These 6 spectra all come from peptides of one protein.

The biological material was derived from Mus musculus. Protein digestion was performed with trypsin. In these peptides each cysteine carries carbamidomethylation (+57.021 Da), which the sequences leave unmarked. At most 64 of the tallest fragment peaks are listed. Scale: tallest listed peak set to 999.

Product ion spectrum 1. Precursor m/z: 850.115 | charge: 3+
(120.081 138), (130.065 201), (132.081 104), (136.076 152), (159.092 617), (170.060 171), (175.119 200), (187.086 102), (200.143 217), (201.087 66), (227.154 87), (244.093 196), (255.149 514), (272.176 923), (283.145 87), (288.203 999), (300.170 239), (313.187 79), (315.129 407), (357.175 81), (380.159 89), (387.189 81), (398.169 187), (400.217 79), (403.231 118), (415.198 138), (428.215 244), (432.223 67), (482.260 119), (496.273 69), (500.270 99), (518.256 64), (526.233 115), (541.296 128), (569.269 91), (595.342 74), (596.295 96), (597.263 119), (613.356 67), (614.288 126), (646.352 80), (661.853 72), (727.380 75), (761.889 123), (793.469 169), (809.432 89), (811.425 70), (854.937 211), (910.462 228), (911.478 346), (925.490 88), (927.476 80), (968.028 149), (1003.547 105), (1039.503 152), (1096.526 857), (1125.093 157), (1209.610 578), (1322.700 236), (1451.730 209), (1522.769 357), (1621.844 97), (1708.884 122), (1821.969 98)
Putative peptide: WLDQAILSVAEILGETYKDDIR
Reliability: 99%
Peak labels: 136.076 [Y immonium]; 159.092 [W immonium]; 175.119 [y1]; 201.087 [int AE]; 244.093 [int DQ]; 272.176 [a2]; 288.203 [y2]; 300.170 [b2]; 313.187 [int QAI]; 315.129 [int DQA]; 357.175 [int LDQ]; 387.189 [int SVAE]; 403.231 [y3]; 415.198 [b3]; 428.215 [int LDQA]; 518.256 [y4]; 526.233 [b4-NH3]; 596.295 [y10-H2O++]; 597.263 [b5-NH3]; 614.288 [b5]; 646.352 [y5]; 661.853 [y11++]; 727.380 [b6]; 761.889 [y13++]; 811.425 [y14++]; 854.937 [y15++]; 910.462 [y7]; 911.478 [y16++]; 927.476 [b8]; 968.028 [y17++]; 1003.547 [y18++]; 1039.503 [y8]; 1096.526 [y9]; 1125.093 [y20++]; 1209.610 [y10]; 1322.700 [y11]; 1451.730 [y12]; 1522.769 [y13]; 1621.844 [y14]; 1708.884 [y15]; 1821.969 [y16]

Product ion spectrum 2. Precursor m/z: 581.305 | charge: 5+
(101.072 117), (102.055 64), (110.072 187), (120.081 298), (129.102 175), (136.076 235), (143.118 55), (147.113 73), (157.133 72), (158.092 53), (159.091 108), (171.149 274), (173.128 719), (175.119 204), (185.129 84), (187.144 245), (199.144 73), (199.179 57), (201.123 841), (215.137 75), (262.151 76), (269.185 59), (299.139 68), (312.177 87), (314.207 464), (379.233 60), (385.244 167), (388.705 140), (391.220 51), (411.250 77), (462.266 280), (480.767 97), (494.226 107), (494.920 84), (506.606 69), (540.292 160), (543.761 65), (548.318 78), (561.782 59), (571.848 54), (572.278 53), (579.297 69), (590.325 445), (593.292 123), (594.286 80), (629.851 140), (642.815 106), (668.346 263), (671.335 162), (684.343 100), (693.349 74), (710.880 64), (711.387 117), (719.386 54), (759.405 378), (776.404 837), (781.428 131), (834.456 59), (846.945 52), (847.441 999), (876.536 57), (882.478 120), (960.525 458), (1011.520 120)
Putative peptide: VVDFAHHLEHVTPPLAQETLQEVHR
Reliability: 99%
Peak labels: 101.072 [Q immonium]; 102.055 [E immonium]; 110.072 [H immonium]; 120.081 [F immonium]; 158.092 [y1-NH3]; 171.149 [a2]; 175.119 [y1]; 199.144 [b2]; 312.177 [y2]; 379.233 [int PPLA]; 391.220 [y6++]; 411.250 [y3]; 494.920 [b13+++]; 506.606 [y13+++]; 540.292 [y4]; 561.782 [y9-NH3++]; 593.292 [b10++]; 668.346 [y5]; 684.343 [b12-H2O++]; 693.349 [b12++]; 710.880 [y12++]; 759.405 [y13++]; 781.428 [y6]; 846.945 [b15++]; 882.478 [y7]; 1011.520 [y8]
Another precursor seems to contribute: SLLAWQSLSR (2+), giving 201.123 [b2]; 262.151 [y2]; 314.207 [b3]; 385.244 [b4]; 462.266 [y4]; 590.325 [y5]; 776.404 [y6]; 847.441 [y7]; 960.525 [y8]

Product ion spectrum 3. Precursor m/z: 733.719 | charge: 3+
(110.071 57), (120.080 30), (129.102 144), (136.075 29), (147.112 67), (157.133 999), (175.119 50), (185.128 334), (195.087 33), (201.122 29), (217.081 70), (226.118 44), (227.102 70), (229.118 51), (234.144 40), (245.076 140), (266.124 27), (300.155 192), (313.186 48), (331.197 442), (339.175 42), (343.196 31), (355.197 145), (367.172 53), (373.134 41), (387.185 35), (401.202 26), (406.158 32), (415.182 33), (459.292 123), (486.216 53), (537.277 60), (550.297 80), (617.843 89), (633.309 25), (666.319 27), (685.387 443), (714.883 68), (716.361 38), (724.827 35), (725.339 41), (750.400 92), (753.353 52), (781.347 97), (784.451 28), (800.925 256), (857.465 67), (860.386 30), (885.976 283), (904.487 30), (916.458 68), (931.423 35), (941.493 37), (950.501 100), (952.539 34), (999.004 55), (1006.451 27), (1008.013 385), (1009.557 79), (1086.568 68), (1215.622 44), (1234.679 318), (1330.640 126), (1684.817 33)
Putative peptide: AIDEGLTAGHPQGPAVPEKPSK
Reliability: 99%
Peak labels: 110.071 [H immonium]; 129.102 [y1-H2O]; 147.112 [y1]; 157.133 [a2]; 185.128 [b2]; 195.087 [int GH]; 201.122 [int ID-CO]; 217.081 [int DE-CO]; 226.118 [int PQ]; 227.102 [int PE]; 229.118 [int ID]; 234.144 [y2]; 245.076 [int DE]; 266.124 [int AGH]; 300.155 [b3]; 313.186 [y3-H2O]; 331.197 [y3]; 343.196 [y6++]; 355.197 [int PEK]; 367.172 [int TAGH]; 401.202 [int EGLT]; 415.182 [int IDEG]; 459.292 [y4]; 486.216 [b5]; 550.297 [int PQGPAV]; 617.843 [y12++]; 685.387 [y6]; 714.883 [y14++]; 750.400 [y15++]; 784.451 [y7]; 800.925 [y16++]; 857.465 [y17++]; 885.976 [y18++]; 941.493 [y19-H2O++]; 950.501 [y19++]; 952.539 [y9]; 999.004 [y20-H2O++]; 1008.013 [y20++]; 1009.557 [y10]; 1234.679 [y12]

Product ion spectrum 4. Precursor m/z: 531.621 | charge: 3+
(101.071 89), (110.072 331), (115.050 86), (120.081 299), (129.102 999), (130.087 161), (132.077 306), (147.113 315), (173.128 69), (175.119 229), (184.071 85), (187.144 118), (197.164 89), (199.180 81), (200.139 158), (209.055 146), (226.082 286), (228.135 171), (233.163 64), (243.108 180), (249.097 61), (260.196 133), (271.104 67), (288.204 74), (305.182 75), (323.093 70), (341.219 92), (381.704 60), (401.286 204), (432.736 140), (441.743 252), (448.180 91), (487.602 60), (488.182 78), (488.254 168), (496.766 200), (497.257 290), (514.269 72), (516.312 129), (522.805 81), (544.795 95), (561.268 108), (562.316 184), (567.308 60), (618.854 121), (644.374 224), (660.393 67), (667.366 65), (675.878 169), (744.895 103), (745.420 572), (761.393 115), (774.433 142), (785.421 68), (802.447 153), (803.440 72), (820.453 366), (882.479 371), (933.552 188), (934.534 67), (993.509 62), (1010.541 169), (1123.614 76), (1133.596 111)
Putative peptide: NQNLLQHTQDLLR
Reliability: 99%
Peak labels: 101.071 [Q immonium]; 110.072 [H immonium]; 175.119 [y1]; 200.139 [int NL-CO]; 226.082 [b2-NH3]; 228.135 [int NL]; 243.108 [b2]; 288.204 [y2]; 341.219 [int NLL]; 401.286 [y3]; 432.736 [y7-H2O++]; 441.743 [y7++]; 496.766 [y8-H2O++]; 497.257 [y8-NH3++]; 516.312 [y4]; 562.316 [y9++]; 618.854 [y10++]; 644.374 [y5]; 667.366 [y11-NH3++]; 675.878 [y11++]; 745.420 [y6]; 882.479 [y7]; 993.509 [y8-NH3]; 1010.541 [y8]; 1123.614 [y9]

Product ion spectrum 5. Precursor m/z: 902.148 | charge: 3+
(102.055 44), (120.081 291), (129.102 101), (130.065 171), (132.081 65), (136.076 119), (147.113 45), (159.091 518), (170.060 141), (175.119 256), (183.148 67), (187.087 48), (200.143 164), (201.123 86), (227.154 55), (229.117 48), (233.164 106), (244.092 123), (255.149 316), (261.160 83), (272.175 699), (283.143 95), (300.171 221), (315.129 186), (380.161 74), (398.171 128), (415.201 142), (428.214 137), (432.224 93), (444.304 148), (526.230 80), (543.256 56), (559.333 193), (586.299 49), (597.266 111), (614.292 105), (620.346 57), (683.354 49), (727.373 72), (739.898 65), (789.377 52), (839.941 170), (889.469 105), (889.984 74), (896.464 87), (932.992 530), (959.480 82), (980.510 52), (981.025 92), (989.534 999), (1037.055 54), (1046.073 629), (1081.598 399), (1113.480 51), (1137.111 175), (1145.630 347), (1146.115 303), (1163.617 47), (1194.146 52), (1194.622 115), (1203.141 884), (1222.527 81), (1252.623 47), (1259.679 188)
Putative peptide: WLDQAILSVAEILGETYKDDIRR
Reliability: 99%
Peak labels: 102.055 [E immonium]; 136.076 [Y immonium]; 159.091 [W immonium]; 175.119 [y1]; 201.123 [int LS]; 229.117 [int LD]; 244.092 [int DQ]; 272.175 [a2]; 300.171 [b2]; 315.129 [int DQA]; 415.201 [b3]; 428.214 [int LDQA]; 444.304 [y3]; 526.230 [b4-NH3]; 543.256 [b4]; 559.333 [y4]; 586.299 [a5]; 597.266 [b5-NH3]; 614.292 [b5]; 683.354 [y11++]; 727.373 [b6]; 739.898 [y12++]; 839.941 [y14++]; 889.469 [y15++]; 896.464 [precursor-NH3+++]; 932.992 [y16++]; 981.025 [y17-NH3++]; 989.534 [y17++]; 1037.055 [y18-H2O++]; 1046.073 [y18++]; 1081.598 [y19++]; 1137.111 [y20-NH3++]; 1145.630 [y20++]; 1194.146 [y21-H2O++]; 1194.622 [y21-NH3++]; 1203.141 [y21++]; 1252.623 [y10]; 1259.679 [y22++]

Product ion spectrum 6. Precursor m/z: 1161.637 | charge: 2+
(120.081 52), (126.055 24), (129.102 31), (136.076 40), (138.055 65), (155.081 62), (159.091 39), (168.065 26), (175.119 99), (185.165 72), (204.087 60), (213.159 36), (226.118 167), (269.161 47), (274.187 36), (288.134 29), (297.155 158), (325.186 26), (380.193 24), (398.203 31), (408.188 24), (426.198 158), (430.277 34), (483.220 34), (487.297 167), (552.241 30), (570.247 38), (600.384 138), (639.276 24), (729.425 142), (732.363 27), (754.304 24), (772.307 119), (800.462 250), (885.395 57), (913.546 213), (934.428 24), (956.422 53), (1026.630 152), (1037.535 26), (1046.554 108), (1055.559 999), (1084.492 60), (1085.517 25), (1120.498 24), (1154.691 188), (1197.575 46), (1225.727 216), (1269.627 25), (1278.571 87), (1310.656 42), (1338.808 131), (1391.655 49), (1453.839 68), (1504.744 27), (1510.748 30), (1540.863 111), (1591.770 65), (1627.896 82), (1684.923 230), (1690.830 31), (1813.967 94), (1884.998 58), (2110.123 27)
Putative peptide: VIPGAAEGSSDLAQLLAELGGVVR
Reliability: 99%
Peak labels: 155.081 [int PG]; 175.119 [y1]; 185.165 [a2]; 213.159 [b2]; 226.118 [int PGA]; 274.187 [y2]; 297.155 [int PGAA]; 426.198 [int PGAAE]; 430.277 [y4]; 483.220 [int PGAAEG]; 487.297 [y5]; 600.384 [y6]; 729.425 [y7]; 800.462 [y8]; 913.546 [y9]; 1026.630 [y10]; 1046.554 [y22-H2O++]; 1055.559 [y22++]; 1154.691 [y11]; 1225.727 [y12]; 1338.808 [y13]; 1453.839 [y14]; 1540.863 [y15]; 1627.896 [y16]; 1684.923 [y17]; 1813.967 [y18]; 1884.998 [y19]; 2110.123 [y22]

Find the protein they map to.
Exocyst complex component 3-like protein 4 (Exoc3l4, Q6DIA2).

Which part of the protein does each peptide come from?
AIDEGLTAGHPQGPAVPEKPSK (90-111), VIPGAAEGSSDLAQLLAELGGVVR (266-289), VVDFAHHLEHVTPPLAQETLQEVHR (553-577), WLDQAILSVAEILGETYKDDIR (626-647), WLDQAILSVAEILGETYKDDIRR (626-648), NQNLLQHTQDLLR (679-691).

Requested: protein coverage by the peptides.
The covered part amounts to 107 of 721 residues (15%).